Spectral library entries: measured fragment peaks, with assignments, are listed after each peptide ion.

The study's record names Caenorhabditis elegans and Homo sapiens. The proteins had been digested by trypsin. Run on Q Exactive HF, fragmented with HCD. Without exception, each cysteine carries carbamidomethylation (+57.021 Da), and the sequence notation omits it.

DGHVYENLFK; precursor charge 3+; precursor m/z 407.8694
{86.097, 100} = immonium L/I
{87.056, 9} = immonium N
{88.040, 12} = a1
{101.072, 4}
{102.056, 28} = immonium E
{110.072, 26} = immonium H
{119.050, 3}
{120.081, 48} = immonium F
{129.066, 4}
{129.103, 36} = y1-H2O
{130.050, 5}
{130.087, 27} = y1-NH3
{136.076, 56} = immonium Y
{138.067, 3}
{141.102, 5}
{143.118, 41}
{147.113, 49} = y1
{157.134, 8}
{159.077, 3}
{171.113, 11}
{173.129, 8}
{175.119, 16}
{183.113, 9}
{183.149, 10}
{185.128, 3}
{187.144, 3}
{195.089, 8} = int. GH
{197.129, 10}
{199.071, 3}
{199.108, 3}
{199.181, 7}
{200.139, 6} = int. NL-CO
{201.124, 26}
{211.109, 4}
{211.145, 3}
{215.139, 10}
{216.099, 4} = int. EN-CO
{226.083, 5} = int. EN-H2O
{226.119, 3}
{227.175, 3}
{228.135, 8} = int. NL
{229.117, 5}
{233.165, 11}
{237.134, 3} = int. HV
{242.620, 4}
{244.093, 8} = int. EN
{244.132, 5}
{250.093, 7}
{260.197, 5}
{261.157, 8} = y4++
{262.139, 6}
{270.181, 4}
{272.629, 13}
{274.187, 3}
{275.078, 8}
{276.171, 3} = y2-H2O
{278.153, 4}
{288.203, 3}
{291.672, 8}
{292.104, 6} = b3-H2O
{293.125, 4}
{294.148, 8}
{294.182, 24} = y2
{310.114, 34} = b3
{312.158, 3}
{322.188, 4}
{340.198, 11}
{340.700, 13}
{349.162, 9}
{357.175, 4} = int. ENL
{373.281, 5}
{374.146, 5}
{375.224, 3}
{375.717, 4}
{376.223, 4}
{381.186, 4}
{386.834, 3}
{387.272, 4}
{400.257, 4}
{401.509, 11}
{401.843, 11}
{416.298, 3}
{417.245, 3}
{428.156, 3}
{441.214, 4}
{454.300, 6}
{504.283, 6} = y4-NH3
{521.310, 4} = y4
{530.327, 3}
{544.251, 4} = a5
{572.247, 7} = b5
{582.336, 3}
{615.313, 7}
{633.326, 4} = y5-NH3
{644.381, 5}
{645.357, 9}
{679.392, 6}
{701.290, 3} = b6
{750.423, 3}
{751.433, 3}
Confidence: 95%

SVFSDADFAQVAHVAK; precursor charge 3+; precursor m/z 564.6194
{120.081, 65} = immonium F
{129.066, 3}
{129.103, 9} = y1-H2O
{130.086, 4} = y1-NH3
{136.076, 5}
{143.081, 4}
{143.118, 4}
{147.113, 10} = y1
{157.061, 3}
{157.133, 6}
{158.093, 3}
{159.077, 5}
{159.113, 100} = y3++
{162.092, 4}
{171.113, 3}
{171.149, 7}
{175.071, 4}
{175.119, 28}
{183.114, 3}
{183.149, 4}
{185.128, 6}
{187.072, 4}
{187.108, 20} = b2
{191.085, 4}
{195.149, 4}
{199.181, 34}
{200.139, 3} = y2-H2O
{201.124, 4} = y2-NH3
{203.066, 9}
{207.113, 11}
{210.047, 4}
{211.144, 3}
{215.139, 4}
{217.097, 3}
{218.150, 6} = y2
{219.079, 3}
{219.150, 2}
{223.144, 3}
{227.176, 12}
{228.135, 13}
{229.117, 2}
{235.107, 9}
{237.135, 4}
{241.080, 3}
{243.134, 6}
{258.108, 4}
{263.102, 3}
{273.121, 3}
{274.103, 3} = int. SDA
{290.146, 5}
{296.197, 4}
{302.098, 5} = int. DAD
{302.715, 3}
{308.171, 7} = int. VAH
{314.208, 5}
{317.218, 7} = y3
{332.123, 6} = int. FSD-H2O
{334.139, 3} = int. ADF
{347.138, 6}
{350.134, 9} = int. FSD
{371.121, 3}
{389.132, 8} = int. SDAD
{403.230, 20}
{449.221, 3}
{454.277, 8} = y4
{487.298, 3}
{502.299, 18}
{507.264, 4}
{508.201, 3}
{518.190, 3}
{525.313, 9} = y5
{535.298, 3}
{536.205, 4}
{562.793, 4}
{573.339, 9}
{574.332, 3}
{596.809, 3}
{606.337, 3}
{624.381, 9} = y6
{630.359, 41}
{659.347, 7}
{729.426, 4}
{733.886, 3}
{735.416, 4} = y7-NH3
{752.440, 7} = y7
{772.435, 3}
{777.430, 3}
{823.478, 11} = y8
{824.464, 3}
{902.323, 3}
{906.466, 4}
{909.489, 4}
{939.469, 3}
{970.540, 6} = y9
{988.512, 3}
{1085.573, 6} = y10
{1118.543, 2}
{1124.581, 2}
{1156.604, 3} = y11
{1192.629, 4}
Confidence: 99%